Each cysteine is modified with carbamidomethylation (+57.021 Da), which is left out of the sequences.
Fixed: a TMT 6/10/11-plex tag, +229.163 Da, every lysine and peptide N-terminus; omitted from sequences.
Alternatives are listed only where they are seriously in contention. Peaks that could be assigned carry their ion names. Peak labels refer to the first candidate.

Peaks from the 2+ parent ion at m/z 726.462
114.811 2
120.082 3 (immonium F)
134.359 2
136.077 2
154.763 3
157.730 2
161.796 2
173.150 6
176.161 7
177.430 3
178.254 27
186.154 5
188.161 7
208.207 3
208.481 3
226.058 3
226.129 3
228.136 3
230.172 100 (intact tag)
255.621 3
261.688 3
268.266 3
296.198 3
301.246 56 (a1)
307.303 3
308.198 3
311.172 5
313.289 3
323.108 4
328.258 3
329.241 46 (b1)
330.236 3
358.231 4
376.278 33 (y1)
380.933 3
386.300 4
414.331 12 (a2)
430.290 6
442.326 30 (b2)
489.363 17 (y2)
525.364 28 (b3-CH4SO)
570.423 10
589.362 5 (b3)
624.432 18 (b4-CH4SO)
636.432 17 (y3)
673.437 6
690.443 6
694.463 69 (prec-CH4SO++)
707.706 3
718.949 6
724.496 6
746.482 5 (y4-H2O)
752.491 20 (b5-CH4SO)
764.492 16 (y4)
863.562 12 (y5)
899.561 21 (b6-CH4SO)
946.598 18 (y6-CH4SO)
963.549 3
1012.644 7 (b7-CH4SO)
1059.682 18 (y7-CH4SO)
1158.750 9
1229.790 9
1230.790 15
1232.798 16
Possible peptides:
1. VLM(+15.99)VQFLK (prob. 0.99)
Formula: C63[13C]8H120N12[15N]2O15S
Backbone bonds with an ion: 7 of 7
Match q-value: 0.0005
Protein: ATP:corrinoid adenosyltransferase BtuR/CobO/CobP (Dhaf_1307, B8G245)
Protein's organism: Desulfitobacterium hafniense

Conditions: Biological source: Desulfitobacterium hafniense DCB-2. Recorded for this sample: strain: DCB-2; material: cells; extract: OFF-Gel peptide fraction; fraction: 12. Proteolysis was carried out with trypsin. Data were collected with HCD fragmentation on Orbitrap Fusion Lumos.